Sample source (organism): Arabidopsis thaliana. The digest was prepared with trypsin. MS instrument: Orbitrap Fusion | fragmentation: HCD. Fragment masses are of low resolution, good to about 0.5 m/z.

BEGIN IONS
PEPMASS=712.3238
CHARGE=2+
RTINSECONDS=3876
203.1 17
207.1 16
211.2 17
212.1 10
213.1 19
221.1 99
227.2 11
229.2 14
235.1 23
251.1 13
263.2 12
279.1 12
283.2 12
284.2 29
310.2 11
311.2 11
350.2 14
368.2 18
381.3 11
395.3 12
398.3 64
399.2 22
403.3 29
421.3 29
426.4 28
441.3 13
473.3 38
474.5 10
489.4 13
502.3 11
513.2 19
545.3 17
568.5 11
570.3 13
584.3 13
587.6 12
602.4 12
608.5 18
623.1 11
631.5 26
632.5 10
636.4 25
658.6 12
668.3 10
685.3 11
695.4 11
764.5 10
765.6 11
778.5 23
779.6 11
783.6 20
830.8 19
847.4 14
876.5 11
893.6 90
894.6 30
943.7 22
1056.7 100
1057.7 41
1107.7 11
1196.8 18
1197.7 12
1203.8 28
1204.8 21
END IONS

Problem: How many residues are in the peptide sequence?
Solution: Peptide length = 11 residues.

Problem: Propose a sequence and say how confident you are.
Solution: KYEPLFDYFSD
Confidence: 0.99

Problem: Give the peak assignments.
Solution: y2 at 221.1, y3-H2O at 350.2, y3 at 368.2, b3-H2O at 403.3, b3 at 421.3, y4-H2O at 513.2, b5 at 631.5, b5+i at 632.5, b6 at 778.5, b6+i at 779.6, b7-NH3 at 876.5, b7 at 893.6, b7+i at 894.6, b8 at 1056.7, b8+i at 1057.7, b9 at 1203.8, b9+i at 1204.8